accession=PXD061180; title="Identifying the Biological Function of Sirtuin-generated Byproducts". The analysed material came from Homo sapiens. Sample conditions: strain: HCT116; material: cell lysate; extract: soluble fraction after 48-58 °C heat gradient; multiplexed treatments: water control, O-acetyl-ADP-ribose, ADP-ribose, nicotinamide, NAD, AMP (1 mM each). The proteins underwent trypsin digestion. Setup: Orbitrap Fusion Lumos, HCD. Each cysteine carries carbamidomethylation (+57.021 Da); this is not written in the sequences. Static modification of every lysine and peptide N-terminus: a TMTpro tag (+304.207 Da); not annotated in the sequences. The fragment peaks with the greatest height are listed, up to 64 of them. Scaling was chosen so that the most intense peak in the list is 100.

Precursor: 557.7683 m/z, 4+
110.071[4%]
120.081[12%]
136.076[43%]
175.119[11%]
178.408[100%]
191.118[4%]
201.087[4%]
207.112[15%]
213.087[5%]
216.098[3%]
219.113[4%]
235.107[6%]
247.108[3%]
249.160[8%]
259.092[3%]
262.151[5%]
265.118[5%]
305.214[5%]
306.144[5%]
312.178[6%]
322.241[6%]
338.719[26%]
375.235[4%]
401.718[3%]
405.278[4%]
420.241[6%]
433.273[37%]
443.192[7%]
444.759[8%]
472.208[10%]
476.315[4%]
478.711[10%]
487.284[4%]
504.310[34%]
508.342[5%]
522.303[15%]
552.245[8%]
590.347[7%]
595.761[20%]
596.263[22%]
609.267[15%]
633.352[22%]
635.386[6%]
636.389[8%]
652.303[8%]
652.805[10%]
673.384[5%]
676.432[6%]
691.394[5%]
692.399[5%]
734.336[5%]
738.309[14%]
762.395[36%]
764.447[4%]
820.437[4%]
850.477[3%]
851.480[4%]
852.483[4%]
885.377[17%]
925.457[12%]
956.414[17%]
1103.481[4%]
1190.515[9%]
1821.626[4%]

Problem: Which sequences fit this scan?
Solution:
- QAEEYLSFAFEHCHR	0.99

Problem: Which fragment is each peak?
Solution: 175.119 y_1, 312.178 y_2, 472.208 y_3, 609.267 y_4, 738.309 y_5, 885.377 y_6, 443.192 y_6^2+, 956.414 y_7, 478.711 y_7^2+, 1103.481 y_8, 552.245 y_8^2+, 1190.515 y_9, 595.761 y_9^2+, 652.303 y_10^2+, 433.273 b_1, 504.310 b_2, 633.352 b_3, 762.395 b_4, 925.457 b_5, 487.284 b_2-NH3, 405.278 a_1, 476.315 a_2, 191.118 internal FA-CO, 201.087 internal AE, 207.112 internal SF-CO, 219.113 internal FA, 235.107 internal SF, 259.092 internal EE, 306.144 internal SFA, 110.071 imm(H), 120.081 imm(F), 136.076 imm(Y), 305.214 intact tag, 596.263 y_9^2+ 13C, 652.805 y_10^2+ 13C